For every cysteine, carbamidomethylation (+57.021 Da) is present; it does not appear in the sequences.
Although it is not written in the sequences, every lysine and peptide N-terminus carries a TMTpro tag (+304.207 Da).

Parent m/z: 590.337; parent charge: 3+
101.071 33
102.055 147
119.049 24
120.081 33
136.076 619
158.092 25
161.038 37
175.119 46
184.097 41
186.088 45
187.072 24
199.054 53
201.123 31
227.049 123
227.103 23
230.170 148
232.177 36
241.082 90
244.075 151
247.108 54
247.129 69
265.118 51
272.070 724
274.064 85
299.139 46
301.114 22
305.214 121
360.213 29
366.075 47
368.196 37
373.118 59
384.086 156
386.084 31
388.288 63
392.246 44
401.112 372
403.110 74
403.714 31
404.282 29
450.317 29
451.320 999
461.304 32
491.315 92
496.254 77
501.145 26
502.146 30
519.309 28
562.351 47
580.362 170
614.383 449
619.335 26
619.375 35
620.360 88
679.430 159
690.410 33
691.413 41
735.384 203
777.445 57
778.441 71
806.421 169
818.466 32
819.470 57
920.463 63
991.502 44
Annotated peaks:
451.320	y1
580.362	y2
679.430	y3
392.246	b1
491.315	b2
620.360	b3
735.384	b4
806.421	b5
920.463	b6
991.502	b7
562.351	y2-H2O
301.114	internal-DAN
102.055	immonium E
305.214	whole tag
Candidate: SVEDANAVVEK
Estimated probability: 0.99
Could also be: none
Mods: only the fixed ones | Monoisotopic mass: 1767.9864 Da | Intensity explained: 34% | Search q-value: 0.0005

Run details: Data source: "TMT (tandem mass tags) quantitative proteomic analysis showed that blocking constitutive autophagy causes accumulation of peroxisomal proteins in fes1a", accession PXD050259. Biological source: Arabidopsis thaliana. Proteolytic enzyme: trypsin. The fragmentation method was HCD, and the measurements were made on Q Exactive HF.